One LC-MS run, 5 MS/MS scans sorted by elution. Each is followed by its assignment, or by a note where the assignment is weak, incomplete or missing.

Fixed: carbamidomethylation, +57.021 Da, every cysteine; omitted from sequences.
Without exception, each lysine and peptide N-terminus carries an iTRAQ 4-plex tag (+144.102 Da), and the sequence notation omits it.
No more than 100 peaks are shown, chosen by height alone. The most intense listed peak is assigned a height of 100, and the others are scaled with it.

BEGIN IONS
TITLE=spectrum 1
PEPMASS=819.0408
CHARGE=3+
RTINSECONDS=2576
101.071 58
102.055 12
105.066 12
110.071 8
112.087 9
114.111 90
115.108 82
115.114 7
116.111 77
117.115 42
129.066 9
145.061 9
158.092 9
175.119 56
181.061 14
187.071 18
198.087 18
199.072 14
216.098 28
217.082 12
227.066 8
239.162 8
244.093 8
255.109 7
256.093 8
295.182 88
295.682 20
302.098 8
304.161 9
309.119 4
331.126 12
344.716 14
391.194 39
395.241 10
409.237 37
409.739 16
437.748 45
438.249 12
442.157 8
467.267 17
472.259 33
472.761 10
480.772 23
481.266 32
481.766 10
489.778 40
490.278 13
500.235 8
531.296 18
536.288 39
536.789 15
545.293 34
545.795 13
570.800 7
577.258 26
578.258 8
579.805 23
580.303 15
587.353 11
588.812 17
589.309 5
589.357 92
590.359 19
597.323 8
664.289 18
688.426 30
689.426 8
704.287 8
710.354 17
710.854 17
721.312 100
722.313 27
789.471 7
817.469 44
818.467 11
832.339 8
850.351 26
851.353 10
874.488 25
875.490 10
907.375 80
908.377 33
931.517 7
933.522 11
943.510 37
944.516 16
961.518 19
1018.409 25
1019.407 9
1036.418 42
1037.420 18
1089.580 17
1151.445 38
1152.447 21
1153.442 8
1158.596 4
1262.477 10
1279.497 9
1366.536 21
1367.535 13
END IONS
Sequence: KGDVEGSQSQDEGEGSGESER (99%)
Precursor mass error: +0.8 ppm; Matched intensity: 86%; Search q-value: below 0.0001
Peaks accounted for:
- immonium Q, 101.071
- immonium E, 102.055
- immonium R-NH3, 112.087
- tag reporter, 114.111
- tag reporter, 115.108
- tag reporter, 115.114
- tag reporter, 116.111
- tag reporter, 117.115
- internal GS, 145.061
- y1-NH3, 158.092
- y1, 175.119
- internal EG, 187.071
- internal SQ-H2O, 198.087
- internal ES-H2O, 199.072
- internal SQ, 216.098
- internal ES, 217.082
- internal QD, 244.093
- b3 2+, 295.182
- b3 2+ 13C, 295.682
- internal DEG, 302.098
- y2, 304.161
- internal SQD, 331.126
- b4 2+, 344.716
- y3, 391.194
- b5 2+, 409.237
- b5 2+ 13C, 409.739
- b6 2+, 437.748
- b6 2+ 13C, 438.249
- b7-H2O 2+, 472.259
- b7-H2O 2+ 13C, 472.761
- b7 2+, 481.266
- b7 2+ 13C, 481.766
- b8-H2O 2+, 536.288
- b8-H2O 2+ 13C, 536.789
- b8 2+, 545.293
- b8 2+ 13C, 545.795
- y5, 577.258
- y5 13C, 578.258
- b9-H2O 2+, 579.805
- b9-H2O 2+ 13C, 580.303
- b9 2+, 588.812
- b9 2+ 13C, 589.309
- b3, 589.357
- b3 13C, 590.359
- y6, 664.289
- b4, 688.426
- b4 13C, 689.426
- y7-NH3, 704.287
- b11 2+, 710.354
- b11 2+ 13C, 710.854
- y7, 721.312
- y7 13C, 722.313
- y8-H2O, 832.339
- y8, 850.351
- y8 13C, 851.353
- b6, 874.488
- b6 13C, 875.490
- y9, 907.375
- y9 13C, 908.377
- a7, 933.522
- b7-H2O, 943.510
- b7-H2O 13C, 944.516
- b7, 961.518
- y10-H2O, 1018.409
- y10-H2O 13C, 1019.407
- y10, 1036.418
- y10 13C, 1037.420
- b8, 1089.580
- y11, 1151.445
- y11 13C, 1152.447
- y11 13C2, 1153.442
- b9-H2O, 1158.596
- y12-NH3, 1262.477
- y12, 1279.497
- y13, 1366.536
- y13 13C, 1367.535

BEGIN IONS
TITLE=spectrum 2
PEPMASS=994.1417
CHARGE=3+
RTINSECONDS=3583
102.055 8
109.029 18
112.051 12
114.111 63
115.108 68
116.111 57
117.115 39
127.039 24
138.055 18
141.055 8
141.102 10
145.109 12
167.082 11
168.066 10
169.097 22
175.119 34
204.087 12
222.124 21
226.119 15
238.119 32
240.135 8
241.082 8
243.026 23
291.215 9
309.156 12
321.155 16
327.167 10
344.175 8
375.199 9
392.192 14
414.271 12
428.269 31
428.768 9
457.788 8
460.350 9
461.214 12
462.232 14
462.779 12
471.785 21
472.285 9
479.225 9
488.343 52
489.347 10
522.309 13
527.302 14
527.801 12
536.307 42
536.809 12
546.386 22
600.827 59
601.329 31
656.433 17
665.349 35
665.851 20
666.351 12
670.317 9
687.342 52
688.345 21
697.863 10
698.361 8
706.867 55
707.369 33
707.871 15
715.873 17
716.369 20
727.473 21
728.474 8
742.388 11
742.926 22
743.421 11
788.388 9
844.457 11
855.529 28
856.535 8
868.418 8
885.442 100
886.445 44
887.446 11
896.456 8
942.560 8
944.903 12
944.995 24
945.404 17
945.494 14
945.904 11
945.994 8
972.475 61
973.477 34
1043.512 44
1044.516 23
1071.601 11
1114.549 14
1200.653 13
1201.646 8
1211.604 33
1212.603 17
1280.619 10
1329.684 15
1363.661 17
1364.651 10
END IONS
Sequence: AKPAAQSEEETATS[+79.9663]PAASPTPQSAER (90%)
Precursor mass error: -1.1 ppm; Matched intensity: 75%
Peaks accounted for:
- immonium E, 102.055
- tag reporter, 114.111
- tag reporter, 115.108
- tag reporter, 116.111
- tag reporter, 117.115
- internal PA-CO, 141.102
- intact tag, 145.109
- internal PA, 169.097
- y1, 175.119
- internal PQ, 226.119
- internal PAA, 240.135
- internal TPQ-H2O, 309.156
- internal TPQ, 327.167
- y6 2+, 344.175
- y3, 375.199
- b6 2+, 428.269
- b6 2+ 13C, 428.768
- a2, 460.350
- y4, 462.232
- b7-H2O 2+, 462.779
- b7 2+, 471.785
- b7 2+ 13C, 472.285
- b2, 488.343
- b2 13C, 489.347
- b8-H2O 2+, 527.302
- b8-H2O 2+ 13C, 527.801
- b8 2+, 536.307
- b8 2+ 13C, 536.809
- b9 2+, 600.827
- b9 2+ 13C, 601.329
- b4, 656.433
- b10 2+, 665.349
- b10 2+ 13C, 665.851
- b10 2+ 13C2, 666.351
- y6-NH3, 670.317
- y6, 687.342
- y6 13C, 688.345
- b11-H2O 2+, 706.867
- b11-H2O 2+ 13C, 707.369
- b11-H2O 2+ 13C2, 707.871
- b11 2+, 715.873
- b11 2+ 13C, 716.369
- b5, 727.473
- b5 13C, 728.474
- b12-H2O 2+, 742.388
- y7, 788.388
- b6, 855.529
- b6 13C, 856.535
- y8-NH3, 868.418
- y8, 885.442
- y8 13C, 886.445
- y8 13C2, 887.446
- b7, 942.560
- y9, 972.475
- y9 13C, 973.477
- y10, 1043.512
- y10 13C, 1044.516
- b8, 1071.601
- y11, 1114.549
- b9, 1200.653
- y12, 1211.604
- y12 13C, 1212.603
- y13-H3PO4, 1280.619
- b10, 1329.684

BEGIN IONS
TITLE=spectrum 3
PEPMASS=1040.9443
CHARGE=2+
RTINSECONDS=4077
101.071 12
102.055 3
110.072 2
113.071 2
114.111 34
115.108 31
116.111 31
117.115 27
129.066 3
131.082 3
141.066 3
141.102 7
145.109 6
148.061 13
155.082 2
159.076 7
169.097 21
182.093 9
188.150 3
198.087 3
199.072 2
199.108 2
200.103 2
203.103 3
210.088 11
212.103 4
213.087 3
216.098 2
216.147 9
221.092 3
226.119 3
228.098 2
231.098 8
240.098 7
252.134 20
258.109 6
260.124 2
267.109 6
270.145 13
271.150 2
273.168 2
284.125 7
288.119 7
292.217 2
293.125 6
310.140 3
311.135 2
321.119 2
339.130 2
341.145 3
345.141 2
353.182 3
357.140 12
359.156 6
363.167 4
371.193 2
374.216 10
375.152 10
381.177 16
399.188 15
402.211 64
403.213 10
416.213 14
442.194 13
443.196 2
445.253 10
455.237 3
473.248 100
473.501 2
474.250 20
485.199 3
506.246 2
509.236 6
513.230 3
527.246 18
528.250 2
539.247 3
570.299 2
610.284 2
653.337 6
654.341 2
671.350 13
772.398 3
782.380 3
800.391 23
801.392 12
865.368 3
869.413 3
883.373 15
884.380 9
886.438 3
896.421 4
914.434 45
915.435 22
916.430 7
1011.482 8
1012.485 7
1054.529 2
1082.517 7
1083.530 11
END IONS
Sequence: AGEAPTENPAPATEQSS[+79.9663]AE (55%); AGEAPTENPAPATEQS[+79.9663]SAE (35%); AGEAPTENPAPAT[+79.9663]EQSSAE (10%)
The site of the modification is ambiguous.
Peaks accounted for (best match):
- immonium Q, 101.071
- immonium E, 102.055
- tag reporter, 114.111
- tag reporter, 115.108
- tag reporter, 116.111
- tag reporter, 117.115
- internal AP-CO, 141.102
- intact tag, 145.109
- y1, 148.061
- internal AP, 169.097
- a1, 188.150
- internal QS-H2O, 198.087
- internal PT, 199.108
- internal TE-CO, 203.103
- internal NP, 212.103
- internal TE-H2O, 213.087
- internal QS, 216.098
- b1, 216.147
- internal TE, 231.098
- internal EQ-H2O, 240.098
- internal APT-H2O, 252.134
- internal EQ, 258.109
- internal APT, 270.145
- internal APT 13C, 271.150
- b2, 273.168
- y3-H3PO4, 288.119
- internal ENP, 341.145
- internal TEN, 345.141
- internal TEQ, 359.156
- a3, 374.216
- y4-H3PO4, 375.152
- internal EAPT, 399.188
- b3, 402.211
- b3 13C, 403.213
- internal PTEN, 442.194
- internal PTEN 13C, 443.196
- a4, 445.253
- b4-H2O, 455.237
- b4, 473.248
- b4 13C, 474.250
- internal PATEQ, 527.246
- internal PATEQ 13C, 528.250
- internal PTENP, 539.247
- b5, 570.299
- internal PTENPA, 610.284
- b6-H2O, 653.337
- b6-H2O 13C, 654.341
- b6, 671.350
- a7, 772.398
- b7-H2O, 782.380
- b7, 800.391
- b7 13C, 801.392
- a8, 886.438
- b8-H2O, 896.421
- b8, 914.434
- b8 13C, 915.435
- b9, 1011.482
- b9 13C, 1012.485
- a10, 1054.529
- b10, 1082.517

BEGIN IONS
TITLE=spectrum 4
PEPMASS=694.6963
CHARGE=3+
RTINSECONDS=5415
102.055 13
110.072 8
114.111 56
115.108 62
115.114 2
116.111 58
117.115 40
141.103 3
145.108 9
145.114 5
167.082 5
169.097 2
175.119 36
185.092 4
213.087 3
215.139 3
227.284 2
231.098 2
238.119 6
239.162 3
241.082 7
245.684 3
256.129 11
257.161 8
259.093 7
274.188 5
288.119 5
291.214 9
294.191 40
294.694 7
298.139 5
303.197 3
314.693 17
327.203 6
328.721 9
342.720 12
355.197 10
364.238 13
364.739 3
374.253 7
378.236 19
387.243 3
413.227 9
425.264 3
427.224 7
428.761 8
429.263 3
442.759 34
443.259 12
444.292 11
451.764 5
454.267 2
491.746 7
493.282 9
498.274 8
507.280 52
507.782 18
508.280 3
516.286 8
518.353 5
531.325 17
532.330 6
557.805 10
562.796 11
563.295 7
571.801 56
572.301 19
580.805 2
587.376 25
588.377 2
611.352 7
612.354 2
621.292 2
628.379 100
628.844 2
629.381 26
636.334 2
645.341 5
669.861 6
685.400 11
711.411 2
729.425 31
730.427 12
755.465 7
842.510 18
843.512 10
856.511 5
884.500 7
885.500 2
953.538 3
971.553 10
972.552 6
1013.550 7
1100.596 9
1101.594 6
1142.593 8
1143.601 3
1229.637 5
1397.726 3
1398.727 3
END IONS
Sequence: TKS[+79.9663]PAEEELTPSAVVR (98%)
Precursor mass error: +1.0 ppm; Matched intensity: 84%; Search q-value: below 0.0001
Peaks accounted for:
- immonium E, 102.055
- tag reporter, 114.111
- tag reporter, 115.108
- tag reporter, 115.114
- tag reporter, 116.111
- tag reporter, 117.115
- internal PA-CO, 141.103
- intact tag, 145.108
- internal PS-H2O, 167.082
- internal PA, 169.097
- y1, 175.119
- internal PS, 185.092
- internal LT, 215.139
- internal EE-CO, 231.098
- internal PSA-H2O, 238.119
- internal EE-H2O, 241.082
- internal PSA, 256.129
- y2-NH3, 257.161
- internal EE, 259.093
- y2, 274.188
- b3-H3PO4 2+, 294.191
- b3-H3PO4 2+ 13C, 294.694
- internal PAE, 298.139
- y6 2+, 314.693
- b4-H3PO4 2+, 342.720
- internal PSAV, 355.197
- b5-H3PO4 2+, 378.236
- b5 2+, 427.224
- b6-H3PO4 2+, 442.759
- b6-H3PO4 2+ 13C, 443.259
- y4, 444.292
- internal PSAVV, 454.267
- b6 2+, 491.746
- b7-H3PO4 2+, 507.280
- b7-H3PO4 2+ 13C, 507.782
- b7-H3PO4 2+ 13C2, 508.280
- b2, 518.353
- y5, 531.325
- y5 13C, 532.330
- b8-H3PO4 2+, 571.801
- b8-H3PO4 2+ 13C, 572.301
- b3-H3PO4, 587.376
- b3-H3PO4 13C, 588.377
- y6-NH3, 611.352
- y6-NH3 13C, 612.354
- y6, 628.379
- y6 13C, 629.381
- y7-H2O, 711.411
- y7, 729.425
- y7 13C, 730.427
- b5-H3PO4, 755.465
- y8, 842.510
- y8 13C, 843.512
- b6-H3PO4, 884.500
- b6-H3PO4 13C, 885.500
- y9-H2O, 953.538
- y9, 971.553
- y9 13C, 972.552
- b7-H3PO4, 1013.550
- y10, 1100.596
- y10 13C, 1101.594
- b8-H3PO4, 1142.593
- b8-H3PO4 13C, 1143.601
- y11, 1229.637
- y13, 1397.726
- y13 13C, 1398.727

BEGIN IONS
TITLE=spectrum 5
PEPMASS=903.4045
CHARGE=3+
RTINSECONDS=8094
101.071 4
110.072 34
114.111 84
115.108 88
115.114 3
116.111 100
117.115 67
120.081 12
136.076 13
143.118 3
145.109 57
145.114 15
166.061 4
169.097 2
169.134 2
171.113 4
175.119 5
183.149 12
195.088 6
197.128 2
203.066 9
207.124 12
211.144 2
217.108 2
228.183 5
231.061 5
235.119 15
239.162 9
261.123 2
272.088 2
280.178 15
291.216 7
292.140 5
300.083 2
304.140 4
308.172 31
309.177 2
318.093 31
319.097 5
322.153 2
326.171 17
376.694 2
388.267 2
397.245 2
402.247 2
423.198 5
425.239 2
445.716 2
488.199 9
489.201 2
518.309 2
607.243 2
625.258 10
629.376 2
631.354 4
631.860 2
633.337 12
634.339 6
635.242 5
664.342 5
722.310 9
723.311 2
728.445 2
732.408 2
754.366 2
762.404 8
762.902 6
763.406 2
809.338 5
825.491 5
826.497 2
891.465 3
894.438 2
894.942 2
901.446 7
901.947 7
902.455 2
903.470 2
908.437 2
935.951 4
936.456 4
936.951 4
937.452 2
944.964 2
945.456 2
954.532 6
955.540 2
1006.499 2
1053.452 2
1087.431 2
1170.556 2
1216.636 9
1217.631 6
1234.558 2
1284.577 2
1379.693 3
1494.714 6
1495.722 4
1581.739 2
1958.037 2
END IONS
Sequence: YPLDVQKEFDYDSPHGLDS[+79.9663]D (99%)
Precursor mass error: -0.7 ppm; Matched intensity: 84%; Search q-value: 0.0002
Peaks accounted for:
- immonium Q, 101.071
- immonium H, 110.072
- tag reporter, 114.111
- tag reporter, 115.108
- tag reporter, 115.114
- tag reporter, 116.111
- tag reporter, 117.115
- immonium F, 120.081
- immonium Y, 136.076
- internal GL-CO, 143.118
- intact tag, 145.109
- internal GL, 171.113
- internal PL-CO, 183.149
- internal HG, 195.088
- y2-H3PO4, 203.066
- internal PH-CO, 207.124
- internal PL, 211.144
- internal PH, 235.119
- a1, 280.178
- internal PHG, 292.140
- internal SPH-H2O, 304.140
- b1, 308.172
- b1 13C, 309.177
- y3-H3PO4, 318.093
- y3-H3PO4 13C, 319.097
- internal SPH, 322.153
- internal PLD, 326.171
- internal KE, 402.247
- internal HGLD, 423.198
- internal PLDV, 425.239
- y5-H3PO4, 488.199
- y5-H3PO4 13C, 489.201
- b3, 518.309
- y6-H3PO4, 625.258
- internal VQKE, 629.376
- b8 2+, 631.354
- b8 2+ 13C, 631.860
- b4, 633.337
- b4 13C, 634.339
- internal KEFD, 664.342
- y7-H3PO4, 722.310
- y7-H3PO4 13C, 723.311
- b5, 732.408
- b10 2+, 762.404
- b10 2+ 13C, 762.902
- b10 2+ 13C2, 763.406
- y8-H3PO4, 809.338
- internal PLDVQK, 825.491
- internal PLDVQK 13C, 826.497
- b12 2+, 901.446
- b12 2+ 13C, 901.947
- b12 2+ 13C2, 902.455
- b13-H2O 2+, 935.951
- b13-H2O 2+ 13C, 936.456
- b13-H2O 2+ 13C2, 936.951
- b13-H2O 2+ 13C3, 937.452
- b13 2+, 944.964
- y10-H3PO4, 1087.431

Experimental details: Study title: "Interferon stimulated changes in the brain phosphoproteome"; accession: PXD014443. Biological source: Mus musculus. The sample: material: primary astrocytes; extract: singly phosphorylated peptides; fraction: 2. Digested with trypsin. Acquisition instrument: Q Exactive.